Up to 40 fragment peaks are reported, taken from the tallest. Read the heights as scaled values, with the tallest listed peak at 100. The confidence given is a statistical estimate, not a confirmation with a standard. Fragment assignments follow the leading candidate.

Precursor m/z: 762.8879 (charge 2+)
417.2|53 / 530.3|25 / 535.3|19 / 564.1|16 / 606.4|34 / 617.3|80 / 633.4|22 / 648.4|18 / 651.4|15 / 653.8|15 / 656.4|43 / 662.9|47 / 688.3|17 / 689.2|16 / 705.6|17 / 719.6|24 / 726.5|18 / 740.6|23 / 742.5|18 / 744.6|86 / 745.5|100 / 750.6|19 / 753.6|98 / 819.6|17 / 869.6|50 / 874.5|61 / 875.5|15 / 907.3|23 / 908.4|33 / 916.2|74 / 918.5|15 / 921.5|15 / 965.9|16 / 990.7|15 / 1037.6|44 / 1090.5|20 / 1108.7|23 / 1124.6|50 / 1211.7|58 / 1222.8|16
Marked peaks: 417.2: y3, 530.3: y4, 617.3: y5, 745.5: y6, 874.5: y7, 1037.6: y8, 1124.6: y9, 1211.7: y10, 606.4: y10^2, 662.9: y11^2, 719.6: y12^2, 651.4: b6, 908.4: b8, 1108.7: b10, 1222.8: b11, 633.4: b6-18, 1090.5: b10-18, 753.6: parent-18^2, 875.5: y7 M+1
Candidate: SLISSYEQSLNQR, almost certain
Monoisotopic mass: 1523.7580 Da | Precursor error: +2.1 ppm | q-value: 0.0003 | Protein's organism: Bacillus subtilis | Observed mass: 1523.761 Da | Residues the ladder does not order: Q12-R13

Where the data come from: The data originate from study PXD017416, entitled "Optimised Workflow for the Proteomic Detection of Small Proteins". The analysed material came from Bacillus subtilis subsp. subtilis str. 168. Digest: trypsin. The fragments were produced by CID. Fragment tolerance: 0.5 m/z.